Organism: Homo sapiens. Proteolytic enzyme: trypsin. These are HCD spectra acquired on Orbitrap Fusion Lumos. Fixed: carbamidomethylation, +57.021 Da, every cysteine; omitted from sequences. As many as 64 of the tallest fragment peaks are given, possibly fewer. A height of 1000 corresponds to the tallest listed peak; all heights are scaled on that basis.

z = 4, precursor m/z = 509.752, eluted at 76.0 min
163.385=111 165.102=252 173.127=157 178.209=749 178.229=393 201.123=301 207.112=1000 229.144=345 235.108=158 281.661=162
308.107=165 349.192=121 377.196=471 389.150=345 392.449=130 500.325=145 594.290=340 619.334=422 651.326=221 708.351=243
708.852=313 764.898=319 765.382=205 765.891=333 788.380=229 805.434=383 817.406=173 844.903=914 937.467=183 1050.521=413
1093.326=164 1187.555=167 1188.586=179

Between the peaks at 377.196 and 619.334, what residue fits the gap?
Gap: 242.138 | Match: lysine (K) with a diglycine remnant of ubiquitin | Residue mass: 242.138

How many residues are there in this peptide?
A total of 16 residues.

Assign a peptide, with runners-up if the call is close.
ISFCLDIHNMSVK[GG]AMR
Confidence: firm

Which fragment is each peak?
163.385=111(none) 165.102=252(none) 173.127=157(a2) 178.209=749(none) 178.229=393(none) 201.123=301(b2) 207.112=1000(int(SF-CO)) 229.144=345(none) 235.108=158(int(SF)) 281.661=162(none)
308.107=165(int(FC)) 349.192=121(none) 377.196=471(y3) 389.150=345(int(CLD)) 392.449=130(none) 500.325=145(none) 594.290=340(y9²⁺) 619.334=422(y4) 651.326=221(none) 708.351=243(y11²⁺)
708.852=313(y11²⁺ isotope) 764.898=319(y12²⁺) 765.382=205(none) 765.891=333(none) 788.380=229(none) 805.434=383(y6) 817.406=173(none) 844.903=914(y13²⁺) 937.467=183(none) 1050.521=413(y8)
1093.326=164(none) 1187.555=167(none) 1188.586=179(none)

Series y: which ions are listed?
y3, y4, y6, y8, y9, y11, y12 and y13.